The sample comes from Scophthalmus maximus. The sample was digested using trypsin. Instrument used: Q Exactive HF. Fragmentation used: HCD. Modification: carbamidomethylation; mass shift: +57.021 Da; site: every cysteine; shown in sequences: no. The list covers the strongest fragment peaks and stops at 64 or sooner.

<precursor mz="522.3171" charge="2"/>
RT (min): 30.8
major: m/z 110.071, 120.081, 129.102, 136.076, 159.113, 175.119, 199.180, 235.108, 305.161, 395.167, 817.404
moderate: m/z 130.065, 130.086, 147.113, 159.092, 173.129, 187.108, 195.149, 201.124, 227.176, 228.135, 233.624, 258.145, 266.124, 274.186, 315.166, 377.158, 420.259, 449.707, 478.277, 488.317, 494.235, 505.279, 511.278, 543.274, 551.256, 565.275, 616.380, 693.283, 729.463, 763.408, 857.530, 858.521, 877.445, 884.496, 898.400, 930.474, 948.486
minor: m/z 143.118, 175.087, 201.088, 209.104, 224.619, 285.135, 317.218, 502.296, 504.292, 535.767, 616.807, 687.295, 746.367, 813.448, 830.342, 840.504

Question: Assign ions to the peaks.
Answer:
  175.119 y1 +R
  488.317 y4 +TVL
  616.380 y5 +Q
  729.463 y6 +I
  857.530 y7 +Q
  187.108 b2 +SV
  315.166 b3 +Q
  840.504 y7-NH3
  420.259 y7-H2O²⁺
  159.113 a2

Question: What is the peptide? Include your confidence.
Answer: SVQIQTVLR (90%)
Likely interfering peptide: HQEVAEYFHAGLENM(+15.99)GLK, 4+, precursor 523.00. Ions: y1 147.113, b2 266.124, y3 317.218, b3 395.167, b4 494.235, b5 565.275, y8 877.445, y9 948.486